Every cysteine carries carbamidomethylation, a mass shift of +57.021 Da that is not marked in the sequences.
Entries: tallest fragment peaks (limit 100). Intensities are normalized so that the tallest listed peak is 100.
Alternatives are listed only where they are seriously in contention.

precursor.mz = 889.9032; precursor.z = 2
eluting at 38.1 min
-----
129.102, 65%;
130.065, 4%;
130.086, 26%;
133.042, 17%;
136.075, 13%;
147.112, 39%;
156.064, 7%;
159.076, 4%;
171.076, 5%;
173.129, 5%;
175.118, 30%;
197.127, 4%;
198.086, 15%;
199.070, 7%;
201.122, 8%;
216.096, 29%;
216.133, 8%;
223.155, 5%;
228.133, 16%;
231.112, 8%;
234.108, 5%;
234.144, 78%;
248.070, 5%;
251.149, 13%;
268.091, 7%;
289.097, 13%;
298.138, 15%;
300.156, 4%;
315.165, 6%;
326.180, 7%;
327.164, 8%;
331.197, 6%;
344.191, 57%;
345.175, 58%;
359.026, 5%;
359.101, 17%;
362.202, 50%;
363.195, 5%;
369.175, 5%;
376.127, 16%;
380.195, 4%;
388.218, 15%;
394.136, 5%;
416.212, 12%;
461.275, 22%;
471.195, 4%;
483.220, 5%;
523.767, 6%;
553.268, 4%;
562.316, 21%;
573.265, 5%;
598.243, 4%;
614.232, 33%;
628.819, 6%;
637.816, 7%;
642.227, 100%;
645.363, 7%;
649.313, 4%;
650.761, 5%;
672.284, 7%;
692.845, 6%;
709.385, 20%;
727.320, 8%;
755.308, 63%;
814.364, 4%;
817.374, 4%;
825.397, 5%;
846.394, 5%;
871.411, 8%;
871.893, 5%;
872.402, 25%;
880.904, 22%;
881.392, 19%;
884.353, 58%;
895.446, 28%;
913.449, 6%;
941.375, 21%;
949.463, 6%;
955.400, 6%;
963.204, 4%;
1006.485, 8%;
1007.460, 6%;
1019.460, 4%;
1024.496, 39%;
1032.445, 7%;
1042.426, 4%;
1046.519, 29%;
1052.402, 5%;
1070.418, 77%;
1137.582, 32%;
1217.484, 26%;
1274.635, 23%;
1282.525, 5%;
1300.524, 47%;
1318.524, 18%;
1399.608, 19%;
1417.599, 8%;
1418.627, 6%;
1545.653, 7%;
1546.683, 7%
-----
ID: (ac)-SSCQHLEGEFTVQSK - near certain, 99%
Monoisotopic mass: 1777.7941 Da
Precursor mass error: -1.3 ppm
Explained intensity: 78%
Bond coverage: 11 of 14
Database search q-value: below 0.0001
Protein: Uncharacterized protein (PTTT1_LOCUS55241, A0A8J9TPU0)
Position in protein: 2-16
Protein's organism: Phaeodactylum tricornutum
Residues the ladder does not order: S1-Q4
Peaks accounted for:
  147.11 y1
  234.14 y2
  362.20 y3
  461.28 y4
  562.32 y5
  709.39 y6
  895.45 y8
  1024.50 y9
  1137.58 y10
  1274.64 y11
  637.82 y11++
  642.23 b5
  755.31 b6
  884.35 b7
  941.38 b8
  471.20 b8++
  1070.42 b9
  1217.48 b10
  1318.52 b11
  1417.60 b12
  1545.65 b13
  129.10 y1-H2O
  130.09 y1-NH3
  216.13 y2-H2O
  344.19 y3-H2O
  345.18 y3-NH3
  1006.49 y9-H2O
  1007.46 y9-NH3
  628.82 y11-H2O++
  692.85 y12-H2O++
  199.07 b2-H2O
  359.10 b3-H2O
  1052.40 b9-H2O
  1300.52 b11-H2O
  650.76 b11-H2O++
  614.23 a5
  727.32 a6
  1042.43 a9
  880.90 parent-H2O++
  881.39 parent-NH3++
  173.13 int(TV-CO)
  198.09 int(QS-H2O)
  201.12 int(TV)
  216.10 int(QS)
  223.16 int(HL-CO)
  228.13 int(VQ)
  248.07 int(SC)
  251.15 int(HL)
  289.10 int(CQ)
  300.16 int(LEG)
  315.17 int(VQS)
  376.13 int(SCQ)
  416.21 int(TVQS)
  133.04 immonium C(cam)

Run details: This one is from Phaeodactylum tricornutum. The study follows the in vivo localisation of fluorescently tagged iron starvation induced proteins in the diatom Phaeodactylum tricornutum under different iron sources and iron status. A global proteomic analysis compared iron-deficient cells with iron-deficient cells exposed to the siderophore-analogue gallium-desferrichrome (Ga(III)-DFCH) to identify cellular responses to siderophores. Sample conditions: material: cells. For digestion, trypsin was used. Mass spectrometer: Q Exactive Plus.